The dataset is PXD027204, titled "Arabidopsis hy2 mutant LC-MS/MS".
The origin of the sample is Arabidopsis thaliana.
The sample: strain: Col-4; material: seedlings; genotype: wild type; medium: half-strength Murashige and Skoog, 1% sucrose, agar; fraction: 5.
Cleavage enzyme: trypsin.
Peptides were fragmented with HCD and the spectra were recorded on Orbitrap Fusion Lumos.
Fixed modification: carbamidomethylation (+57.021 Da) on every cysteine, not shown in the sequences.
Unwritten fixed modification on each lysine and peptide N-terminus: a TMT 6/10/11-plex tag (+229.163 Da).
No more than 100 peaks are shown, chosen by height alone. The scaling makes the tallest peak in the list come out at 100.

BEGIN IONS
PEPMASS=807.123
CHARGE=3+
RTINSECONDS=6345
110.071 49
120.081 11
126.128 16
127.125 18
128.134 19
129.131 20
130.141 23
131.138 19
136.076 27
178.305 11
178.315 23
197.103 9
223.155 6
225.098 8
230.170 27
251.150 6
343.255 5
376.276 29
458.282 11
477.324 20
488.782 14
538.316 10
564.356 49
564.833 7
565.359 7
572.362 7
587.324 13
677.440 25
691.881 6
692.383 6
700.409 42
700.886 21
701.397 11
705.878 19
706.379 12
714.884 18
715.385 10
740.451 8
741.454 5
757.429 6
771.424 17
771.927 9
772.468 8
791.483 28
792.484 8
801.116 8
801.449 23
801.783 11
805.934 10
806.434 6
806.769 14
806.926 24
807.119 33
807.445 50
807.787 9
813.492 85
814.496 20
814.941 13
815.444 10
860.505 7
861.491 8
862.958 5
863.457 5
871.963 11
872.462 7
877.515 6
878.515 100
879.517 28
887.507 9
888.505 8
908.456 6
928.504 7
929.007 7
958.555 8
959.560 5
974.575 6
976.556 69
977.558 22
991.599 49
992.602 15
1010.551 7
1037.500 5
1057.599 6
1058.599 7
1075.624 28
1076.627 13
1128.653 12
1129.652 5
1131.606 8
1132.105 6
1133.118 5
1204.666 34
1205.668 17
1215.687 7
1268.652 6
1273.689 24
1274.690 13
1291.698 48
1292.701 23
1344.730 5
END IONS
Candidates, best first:
1) LDELIYVESHLSNLSTK (almost certain)
Calculated mass: 2418.3412 Da
Intensity explained: 79%
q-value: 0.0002
Protein: Phosphoribulokinase, chloroplastic (At1g32060, P25697)
Precursor neutral mass: 2418.347 Da
Order not shown by the fragments: none
What each peak is: Imm-H at 110.071 | reporter at 126.128 | reporter at 127.125 | reporter at 128.134 | reporter at 129.131 | reporter at 130.141 | reporter at 131.138 | Imm-Y at 136.076 | internal-SH-CO at 197.103 | internal-HL-CO at 223.155 | internal-SH at 225.098 | tag ion at 230.170 | internal-HL at 251.150 | b1 at 343.255 | y1 at 376.276 | b2 at 458.282 | y2 at 477.324 | y3 at 564.356 | y8(2+) at 564.833 | y3 13C at 565.359 | b3 at 587.324 | y4 at 677.440 | b4 at 700.409 | b10-H2O(2+) at 705.878 | b10-H2O(2+) 13C at 706.379 | b10(2+) at 714.884 | b10(2+) 13C at 715.385 | b11(2+) at 771.424 | b11(2+) 13C at 771.927 | y5 at 791.483 | y5 13C at 792.484 | p-H2O(3+) at 801.116 | p-NH3(3+) at 801.449 | p-NH3(3+) 13C at 801.783 | p(3+) at 807.119 | b5 at 813.492 | b5 13C at 814.496 | b12(2+) at 814.941 | b12(2+) 13C at 815.444 | y6-H2O at 860.505 | y6-NH3 at 861.491 | b13-H2O(2+) at 862.958 | b13-H2O(2+) 13C at 863.457 | b13(2+) at 871.963 | b13(2+) 13C at 872.462 | y6 at 878.515 | y6 13C at 879.517 | b14(2+) at 928.504 | b14(2+) 13C at 929.007 | y7-NH3 at 974.575 | b6 at 976.556 | b6 13C at 977.558 | y7 at 991.599 | y7 13C at 992.602 | b7 at 1075.624 | b7 13C at 1076.627 | y8 at 1128.653 | y8 13C at 1129.652 | b8 at 1204.666 | b8 13C at 1205.668 | y9 at 1215.687 | b9-H2O at 1273.689 | b9-H2O 13C at 1274.690 | b9 at 1291.698 | b9 13C at 1292.701 | y10 at 1344.730